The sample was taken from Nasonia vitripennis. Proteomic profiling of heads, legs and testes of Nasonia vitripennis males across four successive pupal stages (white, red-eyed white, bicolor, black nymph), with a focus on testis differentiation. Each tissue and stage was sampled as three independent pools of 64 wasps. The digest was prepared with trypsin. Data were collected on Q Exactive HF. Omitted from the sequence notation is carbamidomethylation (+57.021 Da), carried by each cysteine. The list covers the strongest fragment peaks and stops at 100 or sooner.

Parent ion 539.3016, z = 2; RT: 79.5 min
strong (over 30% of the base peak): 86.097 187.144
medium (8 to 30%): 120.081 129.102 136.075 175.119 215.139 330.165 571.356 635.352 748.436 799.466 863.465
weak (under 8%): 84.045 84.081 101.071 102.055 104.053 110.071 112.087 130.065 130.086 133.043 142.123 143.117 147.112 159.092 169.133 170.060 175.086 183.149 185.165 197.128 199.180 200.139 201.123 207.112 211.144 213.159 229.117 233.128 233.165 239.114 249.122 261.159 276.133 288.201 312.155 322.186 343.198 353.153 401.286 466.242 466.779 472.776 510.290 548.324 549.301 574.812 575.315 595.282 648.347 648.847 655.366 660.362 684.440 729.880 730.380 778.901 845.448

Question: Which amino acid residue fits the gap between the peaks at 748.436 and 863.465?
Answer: The spacing comes out at 115.029. That corresponds to aspartate (D), residue mass 115.027.

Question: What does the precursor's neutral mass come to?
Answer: The calculation (m/z − 1.00728) × 2 returns 1076.589 Da.

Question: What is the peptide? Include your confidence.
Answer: TLDLSM(+15.99)ILR
Conf.: 99%
Alternatives: none

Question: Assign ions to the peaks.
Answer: 86.097 (Imm-L/I), 104.053 (Imm-M), 112.087 (Imm-R-NH3), 175.119 (y1), 187.144 (a2), 197.128 (b2-H2O), 201.123 (int(LS)), 215.139 (b2), 229.117 (int(LD)), 288.201 (y2), 312.155 (b3-H2O), 330.165 (b3), 401.286 (y3), 548.324 (y4), 571.356 (y5-CH4SO), 635.352 (y5), 684.440 (y6-CH4SO), 748.436 (y6), 799.466 (y7-CH4SO), 845.448 (y7-H2O), 863.465 (y7)

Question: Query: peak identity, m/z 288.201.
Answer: The ion observed at m/z 288.201 is y2. It represents the last 2 residues (LR), charge 1+.